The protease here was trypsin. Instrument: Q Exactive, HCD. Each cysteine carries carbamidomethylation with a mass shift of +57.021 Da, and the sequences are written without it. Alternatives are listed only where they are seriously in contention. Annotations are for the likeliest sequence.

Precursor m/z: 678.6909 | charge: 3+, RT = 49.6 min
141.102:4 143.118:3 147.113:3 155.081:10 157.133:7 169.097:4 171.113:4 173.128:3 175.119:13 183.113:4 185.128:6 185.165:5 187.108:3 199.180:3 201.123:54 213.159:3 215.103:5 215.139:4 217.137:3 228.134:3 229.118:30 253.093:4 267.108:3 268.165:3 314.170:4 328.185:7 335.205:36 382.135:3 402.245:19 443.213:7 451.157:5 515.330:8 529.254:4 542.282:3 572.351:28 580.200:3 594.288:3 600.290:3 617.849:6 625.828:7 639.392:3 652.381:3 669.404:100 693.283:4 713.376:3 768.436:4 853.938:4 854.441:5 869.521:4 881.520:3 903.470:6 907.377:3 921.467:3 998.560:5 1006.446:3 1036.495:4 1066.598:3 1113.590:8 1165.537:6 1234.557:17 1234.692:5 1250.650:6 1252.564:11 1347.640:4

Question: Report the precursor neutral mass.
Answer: 2033.051 Da, which is the difference m/z − 1.00728 multiplied by 3.

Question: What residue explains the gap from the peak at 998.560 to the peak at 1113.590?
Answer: A residue mass of 115.027, that of asparagine (N) with deamidation, matches the observed gap of 115.030.

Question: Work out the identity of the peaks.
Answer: 175.12 (y1) | 402.25 (y4) | 515.33 (y5) | 572.35 (y6) | 669.40 (y7) | 335.21 (y7 2+) | 869.52 (y9) | 998.56 (y10) | 1113.59 (y11) | 1250.65 (y12) | 625.83 (y12 2+) | 853.94 (y16 2+) | 903.47 (y17 2+) | 229.12 (b2) | 328.19 (b3) | 443.21 (b4) | 542.28 (b5) | 921.47 (b8) | 1036.50 (b9) | 1165.54 (b10) | 1252.56 (b11) | 652.38 (y7-NH3) | 1234.56 (b11-H2O) | 1347.64 (b12-H2O) | 201.12 (a2) | 143.12 (internal GI-CO) | 155.08 (internal PG) | 171.11 (internal GI) | 185.17 (internal LV-CO) | 187.11 (internal VD-CO) | 213.16 (internal LV) | 215.10 (internal VD) | 228.13 (internal GIG) | 253.09 (internal HN[Deamidated]) | 267.11 (internal EH) | 268.17 (internal IPG) | 314.17 (internal VDV) | 382.14 (internal EHN[Deamidated]) | 854.44 (y16 2+ isotope)

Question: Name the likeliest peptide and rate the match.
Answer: DLVDVLEHN[Deamidated]ESIPGIGAVR
Certainty: 99%

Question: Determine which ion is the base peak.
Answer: m/z 669.404 is y7: the last 7 residues (PGIGAVR), charge 1+.

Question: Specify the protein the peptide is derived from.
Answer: DNA-directed RNA polymerase subunit alpha (COPRO5265_0985, B5Y960, Coprothermobacter proteolyticus), residues 279 to 297.

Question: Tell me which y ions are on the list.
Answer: y1, y4, y5, y6, y7, y9, y10, y11, y12, y16 and y17.